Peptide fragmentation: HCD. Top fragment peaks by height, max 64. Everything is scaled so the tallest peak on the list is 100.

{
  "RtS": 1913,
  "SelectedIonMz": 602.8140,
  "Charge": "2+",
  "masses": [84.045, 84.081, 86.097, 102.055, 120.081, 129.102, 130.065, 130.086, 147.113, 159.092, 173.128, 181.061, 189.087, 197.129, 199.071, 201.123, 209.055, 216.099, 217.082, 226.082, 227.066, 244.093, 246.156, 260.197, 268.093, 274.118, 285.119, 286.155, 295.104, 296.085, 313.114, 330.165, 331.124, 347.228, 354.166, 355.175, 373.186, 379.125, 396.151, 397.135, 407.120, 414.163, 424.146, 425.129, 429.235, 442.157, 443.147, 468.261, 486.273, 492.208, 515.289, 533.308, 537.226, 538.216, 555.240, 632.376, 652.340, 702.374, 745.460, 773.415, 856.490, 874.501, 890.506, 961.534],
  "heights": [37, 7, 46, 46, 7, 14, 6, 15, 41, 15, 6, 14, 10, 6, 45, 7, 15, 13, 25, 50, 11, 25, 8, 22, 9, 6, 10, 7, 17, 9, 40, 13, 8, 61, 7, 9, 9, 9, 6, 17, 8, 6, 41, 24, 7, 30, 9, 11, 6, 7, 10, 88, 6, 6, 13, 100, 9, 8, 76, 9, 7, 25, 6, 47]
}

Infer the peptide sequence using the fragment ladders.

The precursor ion (m/z 602.8140, charge 2+) has a neutral mass of 1203.613 Da.

Here is the y series, read from the C-terminus and starting from water plus a proton (19.018):
y1 147.113: +128.095 = K
y2 260.197: +113.084 = L/I
y3 347.228: +87.031 = S
y4 533.308: +186.080 = W
y5 632.376: +99.068 = V
y6 745.460: +113.084 = L/I
y7 874.501: +129.041 = E
y8 961.534: +87.033 = S
Between the last y ion and the whole peptide (MH+): 243.09 = a gap that may be D + Q, or E + N, or G + W (this step gives no order)

The b-ion series, read from the N-terminus, with a start of 1.007 (one proton):
b2 244.093: +243.086 = a gap that may be D + Q, or E + N, or G + W (this step gives no order)
b3 331.124: +87.031 = S

These singly charged ions give only part of the sequence: [243.086 Da]SELVWSLK. L = Leu or Ile.

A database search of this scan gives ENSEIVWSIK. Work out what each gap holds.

243.086: EN, 243.086 by calculation
The peptide's calculated mass is 1203.614 Da.

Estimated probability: 0.99
Ion assignments: y5 (632.38); y4 (533.31); y6 (745.46); y3 (347.23); b2-H2O (226.08); y8 (961.53); L/I immonium (86.10); a1 (102.06); internal SE-H2O (199.07); y1 (147.11); b3-H2O (313.11); E-H2O immonium (84.05); b4-H2O (442.16); b2 (244.09); y7 (874.50); internal SE (217.08); y2 (260.20); y1-NH3 (130.09); W immonium (159.09); y1-H2O (129.10); b5-H2O (555.24); a2 (216.10); internal SEI (330.17); b2-NH3 (227.07); internal SE-CO (189.09); internal VWS (373.19); internal VWS-H2O (355.18); b3 (331.12); K-NH3 immonium (84.08); internal SI (201.12); internal SEIV (429.24); internal VW (286.16); y7-H2O (856.49); internal SI-CO (173.13); internal WS (274.12); internal IVWS (486.27)